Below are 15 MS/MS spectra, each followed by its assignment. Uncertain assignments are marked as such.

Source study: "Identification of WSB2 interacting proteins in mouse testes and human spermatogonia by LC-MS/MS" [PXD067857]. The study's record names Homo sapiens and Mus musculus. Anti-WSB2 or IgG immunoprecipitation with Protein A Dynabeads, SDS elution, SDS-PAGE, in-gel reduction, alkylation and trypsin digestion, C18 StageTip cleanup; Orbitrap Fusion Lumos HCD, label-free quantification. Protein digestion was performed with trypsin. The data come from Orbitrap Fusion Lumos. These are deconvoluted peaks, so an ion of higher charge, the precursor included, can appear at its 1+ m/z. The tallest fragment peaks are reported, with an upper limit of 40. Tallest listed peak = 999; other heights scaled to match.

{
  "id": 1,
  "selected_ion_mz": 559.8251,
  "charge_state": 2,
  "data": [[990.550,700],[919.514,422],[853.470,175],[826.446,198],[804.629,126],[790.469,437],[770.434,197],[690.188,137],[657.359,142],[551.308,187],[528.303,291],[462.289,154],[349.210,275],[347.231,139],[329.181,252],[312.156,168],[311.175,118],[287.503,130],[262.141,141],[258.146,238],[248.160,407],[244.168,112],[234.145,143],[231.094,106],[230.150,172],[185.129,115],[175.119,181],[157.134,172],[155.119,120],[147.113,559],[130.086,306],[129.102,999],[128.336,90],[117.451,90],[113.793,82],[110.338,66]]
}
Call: KAESK[+42.0106]AITTK
Match probability: 0.90
Annotated peaks: y1-H2O (129.102), y9 (990.550), y1 (147.113), y7 (790.469), y8 (919.514), y2 (248.160), y1-NH3 (130.086), y3 (349.210), b3 (329.181), SK[+42.0106] internal (258.146), b7 (770.434), prec-NH3(2+) (551.308), b8-H2O (853.470), AI-CO internal (157.134), y2-H2O (230.150), b3-NH3 (312.156), y4 (462.289), b6 (657.359), b3-H2O (311.175), AI internal (185.129)

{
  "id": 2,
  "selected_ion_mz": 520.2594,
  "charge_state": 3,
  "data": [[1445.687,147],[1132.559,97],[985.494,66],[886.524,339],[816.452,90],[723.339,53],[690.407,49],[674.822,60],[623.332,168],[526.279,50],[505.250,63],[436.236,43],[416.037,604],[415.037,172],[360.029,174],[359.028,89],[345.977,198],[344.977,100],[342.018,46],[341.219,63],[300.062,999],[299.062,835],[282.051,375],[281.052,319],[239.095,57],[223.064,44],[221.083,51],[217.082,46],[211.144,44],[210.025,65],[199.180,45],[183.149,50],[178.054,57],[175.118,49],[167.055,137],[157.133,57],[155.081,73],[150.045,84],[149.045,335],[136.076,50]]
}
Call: LPSEFSQFPH[+57.0215]GQK
Match probability: 0.30
Could also be: LPSEFSQFPHGQK[+57.0215] (0.10)
Localization is not certain.
Annotated peaks under the best match: y5 (623.332), y12 (1445.687), y9 (1132.559), y8 (985.494), y11(2+) (674.822), y12(2+) (723.339), a2 (183.149), y4 (526.279), b2 (211.144)

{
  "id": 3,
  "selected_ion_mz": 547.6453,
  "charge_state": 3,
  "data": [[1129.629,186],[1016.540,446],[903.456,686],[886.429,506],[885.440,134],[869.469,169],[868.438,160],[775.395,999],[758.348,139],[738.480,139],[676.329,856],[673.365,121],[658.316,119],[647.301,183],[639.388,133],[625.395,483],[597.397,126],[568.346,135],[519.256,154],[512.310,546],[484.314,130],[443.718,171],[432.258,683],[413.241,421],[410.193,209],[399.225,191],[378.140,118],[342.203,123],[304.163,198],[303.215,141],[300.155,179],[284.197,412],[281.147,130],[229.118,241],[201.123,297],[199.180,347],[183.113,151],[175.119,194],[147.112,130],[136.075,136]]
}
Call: [+42.0106]-LKEVLLQVEDERK
Match probability: 0.85
Annotated peaks: y6 (775.395), y5 (676.329), y7 (903.456), y3 (432.258), b4 (512.310), y7-NH3 (886.429), b5 (625.395), y8 (1016.540), b3 (413.241), b2 (284.197), EV-CO internal (201.123), EV internal (229.118), y9 (1129.629), y7-NH3(2+) (443.718), y2 (303.215), b6 (738.480), y7-H2O (885.440), a4 (484.314), y1 (147.112), a5 (597.397), EVL internal (342.203), y5-H2O (658.316)

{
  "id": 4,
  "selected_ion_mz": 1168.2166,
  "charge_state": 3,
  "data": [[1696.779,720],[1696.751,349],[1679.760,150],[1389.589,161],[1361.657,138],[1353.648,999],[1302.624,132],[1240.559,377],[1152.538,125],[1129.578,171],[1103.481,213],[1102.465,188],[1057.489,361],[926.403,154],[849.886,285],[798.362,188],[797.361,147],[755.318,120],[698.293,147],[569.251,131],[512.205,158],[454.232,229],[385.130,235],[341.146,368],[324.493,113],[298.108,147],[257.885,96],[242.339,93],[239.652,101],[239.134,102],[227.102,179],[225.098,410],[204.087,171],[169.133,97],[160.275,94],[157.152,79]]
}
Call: SHC[+57.0215]IAEVEKDAIPENLPPLTADFAEDKDVC[+47.9847]K
Match probability: 0.40
Annotated peaks: b12 (1353.648), y15 (1696.779), b2 (225.098), b11 (1240.559), PEN internal (341.146), b3 (385.130), IPEN internal (454.232), y9 (1102.465), PE internal (227.102), y12 (1389.589), y4 (512.205), b8 (926.403), y15-NH3 (1679.760), b7 (797.361), y2 (298.108), b6 (698.293), b5 (569.251), y6 (755.318)

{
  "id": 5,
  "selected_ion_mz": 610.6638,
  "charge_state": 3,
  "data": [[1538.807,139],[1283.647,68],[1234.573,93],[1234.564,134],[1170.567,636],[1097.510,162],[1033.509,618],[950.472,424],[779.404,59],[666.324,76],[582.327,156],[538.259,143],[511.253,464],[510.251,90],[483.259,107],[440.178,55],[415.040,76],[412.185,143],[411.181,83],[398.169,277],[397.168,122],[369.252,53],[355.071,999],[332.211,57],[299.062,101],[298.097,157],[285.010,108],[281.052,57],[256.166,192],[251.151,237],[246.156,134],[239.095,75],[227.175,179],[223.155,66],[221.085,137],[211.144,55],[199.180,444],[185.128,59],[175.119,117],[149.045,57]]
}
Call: LLAAILHM[+15.9949]GNLQYEAR at M+1
Match probability: 0.98
Annotated peaks: y10-CH4SO (1170.567), y9-CH4SO (1033.509), a2 (199.180), y8 (950.472), LAA internal (256.166), b2 (227.175), y9 (1097.510), b11(2+) (582.327), y4 (538.259), y14-CH4SO (1538.807), y10 (1234.564), y2 (246.156), y1 (175.119), y5 (666.324), y11-CH4SO (1283.647), y6 (779.404), b4 (369.252)

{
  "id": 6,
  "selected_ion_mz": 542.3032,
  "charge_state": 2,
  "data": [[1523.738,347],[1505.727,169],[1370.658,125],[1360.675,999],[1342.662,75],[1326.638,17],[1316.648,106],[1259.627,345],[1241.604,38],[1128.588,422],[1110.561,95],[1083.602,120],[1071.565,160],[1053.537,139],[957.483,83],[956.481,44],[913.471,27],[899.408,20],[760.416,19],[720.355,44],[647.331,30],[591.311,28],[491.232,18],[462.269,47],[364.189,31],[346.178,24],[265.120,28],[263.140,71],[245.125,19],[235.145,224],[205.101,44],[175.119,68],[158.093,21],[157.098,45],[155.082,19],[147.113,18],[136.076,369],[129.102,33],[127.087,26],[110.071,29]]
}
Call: Q[-17.0265]VLIRPC[+57.0215]SK
Match probability: 0.40
Annotated peaks: prec (1083.602), y1-H2O (129.102), y5 (647.331), y6 (760.416), y1 (147.113), y4 (491.232)

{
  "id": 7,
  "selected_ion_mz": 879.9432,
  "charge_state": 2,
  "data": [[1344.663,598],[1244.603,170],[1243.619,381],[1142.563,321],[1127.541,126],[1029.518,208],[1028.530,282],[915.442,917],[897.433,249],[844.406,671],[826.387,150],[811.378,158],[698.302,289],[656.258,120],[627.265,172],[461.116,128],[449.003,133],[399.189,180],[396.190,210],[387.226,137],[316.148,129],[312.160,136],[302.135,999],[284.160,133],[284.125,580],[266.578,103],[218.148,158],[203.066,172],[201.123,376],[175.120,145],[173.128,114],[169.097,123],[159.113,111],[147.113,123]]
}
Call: VSDLTTNLAE[-18.0106]EEEKAK
Match probability: 0.20
Could also be: VSDLTTNLAEE[-18.0106]EEKAK (0.20); VSDLTTNLAEEE[-18.0106]EKAK (0.20); VSDLTTNLAEEEE[-18.0106]KAK (0.20)
Localization is not certain.
Annotated peaks under the best match: b3 (302.135), y8 (915.442), y7 (844.406), y12 (1344.663), b3-H2O (284.125), y11 (1243.619), y2-NH3 (201.123), y10 (1142.563), y9 (1028.530), y8-H2O (897.433), SD internal (203.066), y2 (218.148), y7-H2O (826.387), SDL internal (316.148), b2-H2O (169.097), y1 (147.113), a2 (159.113)

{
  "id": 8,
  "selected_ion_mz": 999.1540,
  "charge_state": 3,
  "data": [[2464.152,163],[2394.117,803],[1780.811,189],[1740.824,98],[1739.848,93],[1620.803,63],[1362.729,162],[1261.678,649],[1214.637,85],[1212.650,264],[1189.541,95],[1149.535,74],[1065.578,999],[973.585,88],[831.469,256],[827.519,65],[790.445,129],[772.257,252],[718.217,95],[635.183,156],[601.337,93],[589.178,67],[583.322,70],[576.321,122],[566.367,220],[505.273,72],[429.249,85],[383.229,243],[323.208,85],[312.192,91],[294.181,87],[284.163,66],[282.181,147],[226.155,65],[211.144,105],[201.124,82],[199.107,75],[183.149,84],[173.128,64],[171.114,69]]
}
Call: TPIAFAPMTNGLC[+57.0215]C[+57.0215]TFFPHGGVIATGTR at M+1
Match probability: 0.90
Annotated peaks: y11 (1065.578), y22 (2394.117), y12 (1212.650), y9 (831.469), b4 (383.229), y16 (1780.811), PIA internal (282.181), PI internal (211.144), b6 (601.337), b3 (312.192), b3-H2O (294.181), PIAF internal (429.249), b12 (1214.637), PI-CO internal (183.149), b2 (199.107), y5 (505.273), b6-H2O (583.322), a2 (171.114), y15 (1620.803)

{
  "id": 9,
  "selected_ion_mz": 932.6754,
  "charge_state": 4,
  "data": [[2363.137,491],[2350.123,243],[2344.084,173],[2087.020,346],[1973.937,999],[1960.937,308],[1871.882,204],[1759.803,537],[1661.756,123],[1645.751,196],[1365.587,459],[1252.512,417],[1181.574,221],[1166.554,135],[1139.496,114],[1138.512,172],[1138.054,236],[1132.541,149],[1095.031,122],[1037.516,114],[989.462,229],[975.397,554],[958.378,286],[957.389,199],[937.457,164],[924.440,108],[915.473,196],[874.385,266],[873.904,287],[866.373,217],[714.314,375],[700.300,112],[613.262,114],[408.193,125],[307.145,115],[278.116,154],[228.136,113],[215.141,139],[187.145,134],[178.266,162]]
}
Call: unknown

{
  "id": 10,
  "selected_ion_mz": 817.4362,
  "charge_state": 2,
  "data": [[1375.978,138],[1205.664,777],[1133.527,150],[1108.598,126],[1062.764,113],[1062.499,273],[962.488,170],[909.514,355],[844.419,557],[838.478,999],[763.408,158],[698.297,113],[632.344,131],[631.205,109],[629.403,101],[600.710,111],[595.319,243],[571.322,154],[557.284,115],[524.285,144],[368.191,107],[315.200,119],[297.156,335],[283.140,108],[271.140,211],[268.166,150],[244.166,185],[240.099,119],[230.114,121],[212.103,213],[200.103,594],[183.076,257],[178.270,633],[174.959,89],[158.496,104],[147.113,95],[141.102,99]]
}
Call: AQASAPAQAPK[+42.0106]GAQAPK
Match probability: 0.90
Annotated peaks: y8 (838.478), y12 (1205.664), b2 (200.103), y9 (909.514), PAQ internal (297.156), b2-NH3 (183.076), PK[+42.0106]GAQA internal (595.319), ASA-H2O internal (212.103), b3 (271.140), y2 (244.166), y6 (571.322), PK[+42.0106] internal (268.166), PK[+42.0106]GAQ internal (524.285), ASA internal (230.114), y3 (315.200), APAQ internal (368.191), y1 (147.113)

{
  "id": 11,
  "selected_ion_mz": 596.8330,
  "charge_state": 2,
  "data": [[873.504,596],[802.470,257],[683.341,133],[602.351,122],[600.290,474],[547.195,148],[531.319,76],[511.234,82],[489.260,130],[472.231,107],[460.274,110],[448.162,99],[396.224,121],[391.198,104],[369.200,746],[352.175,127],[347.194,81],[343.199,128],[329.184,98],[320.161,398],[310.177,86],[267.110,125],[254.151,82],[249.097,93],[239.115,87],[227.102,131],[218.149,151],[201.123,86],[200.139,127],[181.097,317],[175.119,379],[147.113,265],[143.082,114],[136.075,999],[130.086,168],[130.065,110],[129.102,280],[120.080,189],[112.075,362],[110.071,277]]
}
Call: YK[+27.9949]ASIAALEAK
Match probability: 0.80
Could also be: [+27.9949]-YKASIAALEAK (0.10)
Localization is not certain.
Annotated peaks under the best match: immonium Y (136.075), y9 (873.504), b2 (320.161), y1-H2O (129.102), y1 (147.113), y8 (802.470), y1-NH3 (130.086), y2 (218.149), ASIA internal (343.199), y2-H2O (200.139), y6 (602.351), AA internal (143.082), y4 (460.274), b3 (391.198), y3-H2O (329.184), y2-NH3 (201.123), y3 (347.194), y5 (531.319)

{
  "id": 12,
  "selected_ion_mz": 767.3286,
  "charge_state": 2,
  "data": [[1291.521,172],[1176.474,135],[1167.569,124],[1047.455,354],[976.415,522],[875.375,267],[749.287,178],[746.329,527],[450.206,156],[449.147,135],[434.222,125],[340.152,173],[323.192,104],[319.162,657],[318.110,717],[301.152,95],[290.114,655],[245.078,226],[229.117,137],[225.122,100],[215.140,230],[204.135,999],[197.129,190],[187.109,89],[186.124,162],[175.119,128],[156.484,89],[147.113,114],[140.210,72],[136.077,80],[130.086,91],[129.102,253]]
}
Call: ELDEATES[-18.0106]NEAMGR
Match probability: 0.45
Could also be: ELDEATESNE[-18.0106]AMGR (0.45)
Localization is not certain.
Annotated peaks under the best match: y7 (746.329), y9 (976.415), y10 (1047.455), y8 (875.375), a2 (215.140), b3-H2O (340.152), y12 (1291.521), y11 (1176.474), y1 (175.119), y4 (434.222), b2-H2O (225.122)

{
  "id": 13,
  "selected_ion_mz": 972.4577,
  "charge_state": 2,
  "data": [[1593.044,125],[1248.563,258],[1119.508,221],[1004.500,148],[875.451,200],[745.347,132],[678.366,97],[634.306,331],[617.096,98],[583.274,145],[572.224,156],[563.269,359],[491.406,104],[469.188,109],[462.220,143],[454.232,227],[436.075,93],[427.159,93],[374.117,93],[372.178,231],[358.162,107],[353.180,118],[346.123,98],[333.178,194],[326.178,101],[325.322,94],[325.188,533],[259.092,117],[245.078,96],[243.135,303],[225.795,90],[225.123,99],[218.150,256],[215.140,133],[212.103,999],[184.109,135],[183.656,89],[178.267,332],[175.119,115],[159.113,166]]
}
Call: T[-18.0106]QLEELEDELQATEDAK
Match probability: 0.85
Annotated peaks: b2 (212.103), b3 (325.188), y5 (563.269), y6 (634.306), LE internal (243.135), y11 (1248.563), y2 (218.150), LEE internal (372.178), b4 (454.232), y8 (875.451), y3 (333.178), y9 (1004.500), b5 (583.274), y4 (462.220), a2 (184.109), LE-CO internal (215.140), EE internal (259.092), LED internal (358.162), LE-H2O internal (225.123), TED internal (346.123), ED internal (245.078)

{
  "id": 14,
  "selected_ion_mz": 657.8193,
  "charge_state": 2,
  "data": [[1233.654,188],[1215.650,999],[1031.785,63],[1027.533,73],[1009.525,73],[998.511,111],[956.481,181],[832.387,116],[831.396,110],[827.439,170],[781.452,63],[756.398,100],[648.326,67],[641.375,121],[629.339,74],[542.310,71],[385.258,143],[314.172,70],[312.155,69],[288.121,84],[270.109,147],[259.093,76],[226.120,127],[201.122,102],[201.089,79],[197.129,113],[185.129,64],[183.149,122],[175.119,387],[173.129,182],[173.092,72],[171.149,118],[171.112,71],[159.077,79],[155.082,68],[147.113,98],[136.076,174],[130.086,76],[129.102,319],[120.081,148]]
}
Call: ATDAEADVAS[-18.0106]LNR
Match probability: 0.85
Annotated peaks: y1 (175.119), y9 (956.481), y8 (827.439), b3-H2O (270.109), y6 (641.375), y7 (756.398), b3 (288.121), y10 (1027.533), y10-H2O (1009.525), b2 (173.092), y5 (542.310), b2-H2O (155.082)

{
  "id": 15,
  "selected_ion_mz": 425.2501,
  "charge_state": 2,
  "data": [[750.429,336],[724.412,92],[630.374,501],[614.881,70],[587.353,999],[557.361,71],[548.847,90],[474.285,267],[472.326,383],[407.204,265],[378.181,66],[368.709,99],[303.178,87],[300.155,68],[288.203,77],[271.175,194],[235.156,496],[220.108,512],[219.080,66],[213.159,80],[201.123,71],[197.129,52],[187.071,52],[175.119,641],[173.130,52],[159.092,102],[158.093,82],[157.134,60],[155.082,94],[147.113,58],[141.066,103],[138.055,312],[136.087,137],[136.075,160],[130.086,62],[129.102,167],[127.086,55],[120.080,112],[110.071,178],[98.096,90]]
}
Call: [+26.0157]-VHDLALR
Match probability: 0.90
Annotated peaks: y5 (587.353), y1 (175.119), a2 (235.156), y4 (472.326), y2-NH3 (271.175), immonium H (110.071), y6 (724.412), a1 (98.096), y1-NH3 (158.093), y2 (288.203), DLA internal (300.155), b3 (378.181)